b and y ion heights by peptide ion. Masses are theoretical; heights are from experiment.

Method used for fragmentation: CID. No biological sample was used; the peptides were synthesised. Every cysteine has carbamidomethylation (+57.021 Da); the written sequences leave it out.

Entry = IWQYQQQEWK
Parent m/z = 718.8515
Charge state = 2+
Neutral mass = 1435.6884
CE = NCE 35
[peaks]
300.171 → 360 <b2>
333.192 → 200 <y2>
423.709 → 10 <y6 2+>
428.229 → 320 <b3>
462.235 → 170 <y3>
505.241 → 10 <y7 2+>
569.270 → 290 <y8 2+>
590.293 → 260 <y4>
591.293 → 250 <b4>
662.309 → 440 <y9 2+>
846.410 → 350 <y6>
847.410 → 260 <b6>
975.468 → 170 <b7>
1009.474 → 1000 <y7>
1104.511 → 220 <b8>
1137.532 → 880 <y8>
1290.590 → 230 <b9>
//

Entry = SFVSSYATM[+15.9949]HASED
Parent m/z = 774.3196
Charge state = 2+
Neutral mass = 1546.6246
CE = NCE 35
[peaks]
235.108 → 90 <b2>
263.087 → 67 <y2>
334.176 → 135 <b3>
350.119 → 67 <y3>
421.208 → 112 <b4>
439.171 → 11 <y8 2+>
508.240 → 34 <b5>
520.703 → 22 <y9 2+>
558.215 → 146 <y5>
564.245 → 146 <b10 2+>
599.763 → 337 <b11 2+>
607.735 → 79 <y11 2+>
643.280 → 303 <b12 2+>
657.269 → 393 <y12 2+>
671.304 → 169 <b6>
705.251 → 135 <y6>
707.801 → 1000 <b13 2+>
730.804 → 438 <y13 2+>
742.341 → 618 <b7>
806.299 → 596 <y7>
843.388 → 45 <b8>
877.336 → 540 <y8>
990.424 → 45 <b9>
1040.399 → 326 <y9>
1127.431 → 416 <y10>
1198.520 → 371 <b11>
1214.463 → 540 <y11>
1285.552 → 584 <b12>
1313.531 → 101 <y12>
//

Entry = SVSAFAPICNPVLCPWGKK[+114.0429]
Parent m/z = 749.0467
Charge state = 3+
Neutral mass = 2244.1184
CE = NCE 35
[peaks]
261.156 → 40 <y1>
274.140 → 20 <b3>
345.177 → 40 <b4>
365.206 → 30 <y5 2+>
389.251 → 10 <y2>
445.221 → 20 <y6 2+>
446.272 → 70 <y3>
492.245 → 50 <b5>
501.763 → 20 <y7 2+>
551.297 → 10 <y8 2+>
563.282 → 80 <b6>
599.824 → 30 <y9 2+>
632.351 → 30 <y4>
656.845 → 60 <y10 2+>
660.335 → 40 <b7>
729.404 → 100 <y5>
736.860 → 150 <y11 2+>
773.419 → 30 <b8>
793.403 → 40 <y12 2+>
841.929 → 630 <y13 2+>
877.447 → 1000 <y14 2+>
889.435 → 70 <y6>
933.450 → 20 <b9>
950.982 → 640 <y15 2+>
986.500 → 270 <y16 2+>
992.992 → 40 <b18 2+>
1002.519 → 60 <y7>
1030.016 → 680 <y17 2+>
//

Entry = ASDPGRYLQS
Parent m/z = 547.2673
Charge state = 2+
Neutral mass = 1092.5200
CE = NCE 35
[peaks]
234.108 → 50 <y2>
274.103 → 40 <b3>
410.719 → 610 <y7 2+>
430.717 → 60 <b8 2+>
468.233 → 170 <y8 2+>
494.746 → 1000 <b9 2+>
510.256 → 30 <y4>
511.749 → 20 <y9 2+>
584.279 → 40 <b6>
723.378 → 10 <y6>
747.342 → 20 <b7>
820.431 → 150 <y7>
860.426 → 190 <b8>
935.458 → 30 <y8>
//

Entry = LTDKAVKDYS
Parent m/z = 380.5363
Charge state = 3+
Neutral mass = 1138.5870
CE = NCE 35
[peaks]
215.139 → 60 <b2>
265.153 → 10 <b5 2+>
269.113 → 10 <y2>
306.155 → 10 <y5 2+>
314.687 → 20 <b6 2+>
341.674 → 20 <y6 2+>
405.721 → 40 <y7 2+>
436.248 → 20 <b8 2+>
458.261 → 10 <b4>
463.235 → 460 <y8 2+>
512.235 → 70 <y4>
513.759 → 1000 <y9 2+>
517.779 → 80 <b9 2+>
611.304 → 30 <y5>
628.366 → 20 <b6>
682.341 → 20 <y6>
//

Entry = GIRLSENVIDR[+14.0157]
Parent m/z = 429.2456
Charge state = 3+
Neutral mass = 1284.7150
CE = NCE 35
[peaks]
189.135 → 30 <y1>
209.126 → 40 <y3 2+>
258.661 → 30 <y4 2+>
304.162 → 180 <y2>
315.682 → 110 <y5 2+>
327.214 → 20 <b3>
328.690 → 30 <b6 2+>
385.711 → 100 <b7 2+>
417.246 → 1000 <y3>
435.246 → 150 <b8 2+>
491.788 → 40 <b9 2+>
516.314 → 70 <y4>
527.330 → 20 <b5>
558.312 → 40 <y9 2+>
630.357 → 50 <y5>
656.373 → 70 <b6>
770.416 → 100 <b7>
869.484 → 40 <b8>
//